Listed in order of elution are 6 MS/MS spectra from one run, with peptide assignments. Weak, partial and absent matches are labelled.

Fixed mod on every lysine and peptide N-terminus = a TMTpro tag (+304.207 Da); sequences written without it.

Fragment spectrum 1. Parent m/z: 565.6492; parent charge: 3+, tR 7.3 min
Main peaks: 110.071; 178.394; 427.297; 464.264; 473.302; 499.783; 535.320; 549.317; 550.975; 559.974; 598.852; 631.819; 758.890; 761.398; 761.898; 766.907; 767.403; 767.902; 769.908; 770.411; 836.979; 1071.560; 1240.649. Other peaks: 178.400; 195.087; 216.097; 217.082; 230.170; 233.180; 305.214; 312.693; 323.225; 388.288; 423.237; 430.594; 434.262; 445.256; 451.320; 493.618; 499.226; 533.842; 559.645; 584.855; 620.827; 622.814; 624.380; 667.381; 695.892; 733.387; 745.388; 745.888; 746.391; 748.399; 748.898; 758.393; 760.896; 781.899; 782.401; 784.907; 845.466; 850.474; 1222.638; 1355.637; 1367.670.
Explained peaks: none made
Candidates, best first: no peptide assigned

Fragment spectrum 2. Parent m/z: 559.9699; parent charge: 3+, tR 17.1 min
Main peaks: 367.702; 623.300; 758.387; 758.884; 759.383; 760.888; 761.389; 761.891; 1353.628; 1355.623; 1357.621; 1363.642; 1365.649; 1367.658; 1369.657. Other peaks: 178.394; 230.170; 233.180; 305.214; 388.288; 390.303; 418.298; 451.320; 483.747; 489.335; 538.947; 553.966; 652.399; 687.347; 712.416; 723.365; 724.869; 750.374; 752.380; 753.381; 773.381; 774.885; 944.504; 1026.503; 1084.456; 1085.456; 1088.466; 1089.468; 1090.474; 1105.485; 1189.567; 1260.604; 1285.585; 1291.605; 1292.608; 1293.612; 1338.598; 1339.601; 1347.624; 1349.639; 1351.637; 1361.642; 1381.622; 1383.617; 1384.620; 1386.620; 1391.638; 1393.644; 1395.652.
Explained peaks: y1 +K at 451.32 | y4 +SSS at 712.42 | y6 +YE(na) at 1026.50 | y7 +Y at 1189.57 | y8 +A at 1260.60 | b1 +L at 418.30 | b2 +A at 489.34 | b3 +Y at 652.40 | a1 at 390.30 | p-H2O 3+ at 553.97 | tag ion at 305.21
Candidates, best first:
* LAYYESSSK and a sodium ion in place of a proton (+21.982 Da), position not fixed by the fragments, probability 40%

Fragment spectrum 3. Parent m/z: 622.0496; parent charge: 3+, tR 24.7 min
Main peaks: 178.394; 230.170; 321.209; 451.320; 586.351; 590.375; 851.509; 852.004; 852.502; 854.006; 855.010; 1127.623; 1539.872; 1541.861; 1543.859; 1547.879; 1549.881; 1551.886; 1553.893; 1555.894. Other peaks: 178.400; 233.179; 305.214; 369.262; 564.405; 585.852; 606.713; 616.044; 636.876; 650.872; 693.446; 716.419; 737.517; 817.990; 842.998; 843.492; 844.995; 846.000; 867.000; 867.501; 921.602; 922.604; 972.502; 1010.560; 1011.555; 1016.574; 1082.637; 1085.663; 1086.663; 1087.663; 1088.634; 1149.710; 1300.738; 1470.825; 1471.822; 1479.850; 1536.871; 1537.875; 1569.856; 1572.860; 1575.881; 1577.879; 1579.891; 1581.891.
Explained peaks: y1 +K at 451.32 | y2 +I at 564.41 | y3 +E at 693.45 | y7 at 1127.62 | b1 +K at 737.52 | b1 2+ at 369.26 | b3 +PS at 921.60 | b5 2+ +LD(na) at 586.35 | b6 +E at 1300.74 | b6 2+ at 650.87 | p-H2O 3+ at 616.04 | tag ion at 305.21
Candidates, best first:
* KPSLDEIK + a sodium ion in place of a proton (+21.982 Da) (site open), probability 40%

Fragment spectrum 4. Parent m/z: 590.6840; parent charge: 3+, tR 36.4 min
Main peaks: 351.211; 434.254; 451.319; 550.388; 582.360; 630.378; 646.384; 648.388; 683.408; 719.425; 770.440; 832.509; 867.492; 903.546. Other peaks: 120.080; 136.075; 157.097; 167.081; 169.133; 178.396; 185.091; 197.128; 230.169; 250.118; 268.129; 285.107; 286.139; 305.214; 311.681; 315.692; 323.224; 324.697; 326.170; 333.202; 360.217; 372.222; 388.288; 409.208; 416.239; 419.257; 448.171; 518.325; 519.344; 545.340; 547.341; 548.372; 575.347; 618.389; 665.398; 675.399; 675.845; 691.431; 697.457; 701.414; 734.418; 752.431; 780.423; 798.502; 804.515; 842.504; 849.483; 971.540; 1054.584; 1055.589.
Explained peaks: y1 +K at 451.32 | y2 +V at 550.39 | y3 +F at 697.46 | y4 +T at 798.50 | b1 +N at 419.26 | b2 +V at 518.33 | b3 +G at 575.35 | b4 +A at 646.38 | b6 +PV at 842.50 | b7 +E at 971.54 | b8-H2O at 1054.58 | a4 at 618.39 | PVE internal at 326.17 | immonium F at 120.08 | tag ion at 305.21 | b8-H2O iso1 at 1055.59
Candidates, best first:
* NVGAPVETFVK via the M+1 peak, probability 90%

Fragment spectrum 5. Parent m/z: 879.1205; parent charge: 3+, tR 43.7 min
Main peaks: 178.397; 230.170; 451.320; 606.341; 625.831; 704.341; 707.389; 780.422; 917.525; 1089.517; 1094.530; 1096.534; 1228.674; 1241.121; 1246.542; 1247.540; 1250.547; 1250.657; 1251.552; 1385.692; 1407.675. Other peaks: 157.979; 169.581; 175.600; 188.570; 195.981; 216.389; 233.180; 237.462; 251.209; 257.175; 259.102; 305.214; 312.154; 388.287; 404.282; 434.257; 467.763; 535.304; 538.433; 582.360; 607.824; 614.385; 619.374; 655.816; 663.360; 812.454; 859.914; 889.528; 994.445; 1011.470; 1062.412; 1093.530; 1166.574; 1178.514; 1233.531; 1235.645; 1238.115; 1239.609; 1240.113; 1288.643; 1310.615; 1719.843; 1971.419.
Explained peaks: y1 +K at 451.32 | y2 +M at 582.36 | y4 +ET at 812.45 | y8 at 1310.62 | y8 2+ at 655.82 | y9 +P at 1407.68 | y9 2+ at 704.34 | y12 2+ +PVD at 859.91 | b1 +E at 434.26 | b2 +T at 535.30 | b3 +A at 606.34 | b4 +T at 707.39 | b6 +PL at 917.53 | b9 +PVD at 1228.67 | a6 at 889.53 | PVD internal at 312.15 | tag ion at 305.21
Candidates, best first:
* ETATPLPVDPPSYEETMK, carrying a sodium ion in place of a proton (+21.982 Da) at an undetermined site, probability 90%

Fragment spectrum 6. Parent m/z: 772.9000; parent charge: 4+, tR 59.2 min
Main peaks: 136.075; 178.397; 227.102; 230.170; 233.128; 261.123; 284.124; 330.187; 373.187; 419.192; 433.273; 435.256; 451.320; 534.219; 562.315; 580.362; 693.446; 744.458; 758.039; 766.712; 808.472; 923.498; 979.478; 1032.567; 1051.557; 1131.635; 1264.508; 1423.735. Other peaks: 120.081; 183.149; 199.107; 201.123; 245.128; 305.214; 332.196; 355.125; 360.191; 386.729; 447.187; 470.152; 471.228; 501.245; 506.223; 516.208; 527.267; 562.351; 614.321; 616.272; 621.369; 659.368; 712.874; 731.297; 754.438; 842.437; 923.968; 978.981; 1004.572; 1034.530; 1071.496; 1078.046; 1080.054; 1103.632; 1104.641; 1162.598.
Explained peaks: y1 +K at 451.32 | y2 +E at 580.36 | y3 +I at 693.45 | y4 +D at 808.47 | y5 +D at 923.50 | y6 +Q at 1051.56 | y9 +PFQ at 1423.74 | y14 2+ at 978.98 | b1 +Q at 433.27 | b2 +E at 562.32 | b3 +P at 659.37 | b6 +LPY at 1032.57 | b7 +V at 1131.64 | y2-H2O at 562.35 | y6-NH3 at 1034.53 | y7-NH3 at 1162.60 | b4-H2O at 754.44 | a6 at 1004.57 | EP-CO internal at 199.11 | EP internal at 227.10 | PY-CO internal at 233.13 | PF internal at 245.13 | PY internal at 261.12 | PEG internal at 284.12 | PYV internal at 360.19 | PFQ internal at 373.19 | PEGY internal at 447.19 | PFQQ internal at 501.25 | PEGYS internal at 534.22 | PFQQD internal at 616.27 | PFQQDD internal at 731.30 | immonium F at 120.08 | immonium Y at 136.08 | tag ion at 305.21 | y14 2+ iso1 at 979.48
Candidates, best first:
* QEPLPYVPEGYSPFQQDDIEK via the M+1 peak, probability 99%

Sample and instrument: The specimen is from Saccharomyces cerevisiae. The sample: strain: W303; material: cells; genotype: wild type; medium: YEPD (yeast extract, peptone, glucose); method: TMT isobaric labelling. The protease used was trypsin. Acquired with HCD fragmentation.